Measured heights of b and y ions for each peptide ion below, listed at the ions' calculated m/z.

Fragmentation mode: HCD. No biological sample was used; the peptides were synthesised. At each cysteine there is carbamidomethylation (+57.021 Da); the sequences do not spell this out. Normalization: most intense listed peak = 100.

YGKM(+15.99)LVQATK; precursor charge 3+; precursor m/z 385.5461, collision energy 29
147.113|100 <y1>
221.092|4 <b2>
224.132|4 <y4++>
248.160|85 <y2>
248.615|10 <b4++>
305.157|13 <b5++>
319.198|74 <y3>
349.187|26 <b3>
403.726|5 <y7++>
447.256|96 <y4>
467.773|10 <y8++>
496.222|18 <b4>
496.284|46 <y9++>
504.763|28 <b9++>
546.325|46 <y5>
609.307|56 <b5>
659.409|31 <y6>
708.375|4 <b6>
806.444|30 <y7>

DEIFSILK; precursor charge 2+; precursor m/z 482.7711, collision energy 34
147.113|27 <y1>
245.077|100 <b2>
260.197|48 <y2>
304.194|4 <y5++>
358.161|7 <b3>
373.281|12 <y3>
460.313|46 <y4>
607.381|96 <y5>
720.465|82 <y6>
849.508|7 <y7>

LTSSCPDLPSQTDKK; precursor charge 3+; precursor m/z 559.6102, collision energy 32
147.113|8 <y1>
215.139|38 <b2>
275.208|24 <y2>
302.171|1 <b3>
310.174|1 <y5++>
353.690|1 <y6++>
389.203|1 <b4>
390.235|5 <y3>
402.217|31 <y7++>
458.759|10 <y8++>
491.282|10 <y4>
516.272|2 <y9++>
549.234|8 <b5>
564.798|48 <y10++>
619.341|6 <y5>
644.814|30 <y11++>
688.330|11 <y12++>
706.373|17 <y6>
731.846|36 <y13++>
761.313|10 <b7>
782.370|23 <y14++>
803.426|100 <y7>
874.398|1 <b8>
916.510|18 <y8>
1031.537|7 <y9>
1128.589|59 <y10>
1288.620|2 <y11>
1375.652|1 <y12>

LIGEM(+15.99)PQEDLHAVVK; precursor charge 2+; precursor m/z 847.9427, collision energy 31
147.113|9 <y1>
227.175|14 <b2>
246.181|14 <y2>
284.197|8 <b3>
345.250|8 <y3>
413.239|11 <b4>
416.287|11 <y4>
519.783|1 <y9++>
553.346|11 <y5>
560.275|10 <b5>
568.309|22 <y10++>
640.303|2 <b11++>
641.827|16 <y11++>
666.430|11 <y6>
675.822|4 <b12++>
706.348|1 <y12++>
725.356|4 <b13++>
734.859|18 <y13++>
774.890|1 <b14++>
781.457|9 <y7>
910.499|10 <y8>
1029.456|2 <b9>
1038.558|5 <y9>
1135.611|100 <y10>
1142.540|1 <b10>
1279.599|2 <b11>
1282.646|7 <y11>
1350.636|3 <b12>
1449.704|2 <b13>
1468.710|10 <y13>

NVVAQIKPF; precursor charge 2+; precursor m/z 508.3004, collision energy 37
166.086|4 <y1>
214.119|100 <b2>
263.139|89 <y2>
313.187|64 <b3>
391.234|47 <y3>
504.318|8 <y4>
512.283|3 <b5>
632.377|6 <y5>
703.414|18 <y6>
802.482|10 <y7>

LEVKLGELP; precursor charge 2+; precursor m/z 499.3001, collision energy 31
116.071|100 <y1>
229.155|18 <y2>
243.134|21 <b2>
640.403|31 <b6>
755.466|27 <y7>
769.445|31 <b7>
882.529|23 <b8>

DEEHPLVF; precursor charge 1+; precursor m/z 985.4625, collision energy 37
166.086|7 <y1>
245.077|28 <b2>
265.155|18 <y2>
374.119|9 <b3>
475.292|8 <y4>
511.178|100 <b4>
608.231|23 <b5>
721.315|15 <b6>

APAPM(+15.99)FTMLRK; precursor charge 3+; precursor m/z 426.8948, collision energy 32
147.113|10 <y1>
169.097|74 <b2>
208.653|1 <y3++>
240.134|13 <b3>
274.173|3 <y4++>
303.214|6 <y2>
324.697|3 <y5++>
337.187|3 <b4>
416.298|21 <y3>
471.749|10 <y7++>
484.222|5 <b5>
520.275|100 <y8++>
547.338|42 <y4>
555.794|20 <y9++>
604.320|4 <y10++>
631.291|2 <b6>
648.386|30 <y5>
795.455|34 <y6>
942.490|12 <y7>
1039.543|4 <y8>

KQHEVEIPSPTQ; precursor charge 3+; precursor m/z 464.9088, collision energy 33
147.076|100 <y1>
248.124|8 <y2>
262.135|3 <b4++>
311.669|4 <b5++>
345.177|8 <y3>
376.190|15 <b6++>
394.220|6 <b3>
432.732|18 <b7++>
481.259|8 <b8++>
523.262|6 <b4>
524.775|9 <b9++>
529.262|1 <y5>
622.331|4 <b5>
751.373|13 <b6>
864.457|18 <b7>
1048.542|3 <b9>

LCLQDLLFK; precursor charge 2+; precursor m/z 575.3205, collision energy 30
147.113|16 <y1>
274.122|80 <b2>
294.181|41 <y2>
387.206|8 <b3>
407.265|18 <y3>
438.763|1 <y7++>
515.265|1 <b4>
518.778|18 <y8++>
520.349|12 <y4>
630.292|10 <b5>
635.376|20 <y5>
743.376|8 <b6>
763.435|37 <y6>
856.460|2 <b7>
876.519|100 <y7>
1036.550|32 <y8>

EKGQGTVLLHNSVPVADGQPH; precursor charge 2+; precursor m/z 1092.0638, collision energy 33
156.077|36 <y1>
253.130|100 <y2>
258.145|2 <b2>
315.166|1 <b3>
381.188|1 <y3>
438.210|19 <y4>
443.225|3 <b4>
553.237|7 <y5>
601.294|2 <b6>
624.274|12 <y6>
700.362|3 <b7>
723.342|1 <y7>
813.446|4 <b8>
820.395|43 <y8>
873.463|1 <b17++>
901.973|2 <b18++>
919.463|3 <y9>
926.531|6 <b9>
963.495|2 <y19++>
1006.495|6 <y10>
1014.529|1 <b20++>
1063.589|10 <b10>
1120.538|7 <y11>
1177.632|6 <b11>
1257.597|12 <y12>
1264.664|5 <b12>
1363.733|16 <b13>
1370.681|5 <y13>
1483.765|4 <y14>
1559.854|1 <b15>
1745.918|3 <b17>
1930.998|4 <b19>

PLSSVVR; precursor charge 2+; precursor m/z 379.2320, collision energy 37
175.119|67 <y1>
211.144|16 <b2>
373.256|6 <y3>
460.288|9 <y4>
547.320|100 <y5>
660.404|66 <y6>

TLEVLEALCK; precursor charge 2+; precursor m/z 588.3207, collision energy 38
147.113|10 <y1>
215.139|99 <b2>
307.143|100 <y2>
344.182|37 <b3>
367.199|1 <y6++>
420.228|35 <y3>
443.250|3 <b4>
491.265|45 <y4>
620.307|31 <y5>
733.391|35 <y6>
832.460|20 <y7>
961.502|24 <y8>
1074.586|1 <y9>